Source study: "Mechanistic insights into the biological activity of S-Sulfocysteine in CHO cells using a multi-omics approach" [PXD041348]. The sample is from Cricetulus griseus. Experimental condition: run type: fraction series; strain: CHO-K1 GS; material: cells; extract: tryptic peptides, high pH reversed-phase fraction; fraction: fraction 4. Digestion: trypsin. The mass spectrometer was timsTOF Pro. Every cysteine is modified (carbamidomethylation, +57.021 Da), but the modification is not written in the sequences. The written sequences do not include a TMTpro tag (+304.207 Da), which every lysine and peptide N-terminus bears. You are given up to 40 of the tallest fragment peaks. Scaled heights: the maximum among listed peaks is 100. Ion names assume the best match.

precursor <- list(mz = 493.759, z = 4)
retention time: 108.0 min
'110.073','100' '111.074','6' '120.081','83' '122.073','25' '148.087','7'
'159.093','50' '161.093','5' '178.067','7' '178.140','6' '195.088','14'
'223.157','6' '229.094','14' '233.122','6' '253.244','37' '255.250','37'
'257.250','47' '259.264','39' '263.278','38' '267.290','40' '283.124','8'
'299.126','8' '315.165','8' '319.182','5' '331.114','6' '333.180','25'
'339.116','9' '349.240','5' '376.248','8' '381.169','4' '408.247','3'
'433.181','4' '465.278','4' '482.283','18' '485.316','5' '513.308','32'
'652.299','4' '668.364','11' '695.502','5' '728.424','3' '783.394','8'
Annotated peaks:
* 482.283 = y4
* 668.364 = y5 +W
* 783.394 = y6 +D
* 376.248 = b1 +A
* 513.308 = b2 +H
* 485.316 = a2
* 195.088 = int(GH)
* 381.169 = int(WGH)
* 110.073 = H immonium
* 120.081 = F immonium
* 159.093 = W immonium
Peptide: AHPFFEGVDWGHIR
ID confidence: 90%
Formula: C87[13C]7H131N23[15N]2O22
Monoisotopic mass: 1971.0076 Da
Explained intensity: 44%
Bond coverage: 5 of 13
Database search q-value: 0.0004
Stretches of unproven order: P3-V8, G11-R14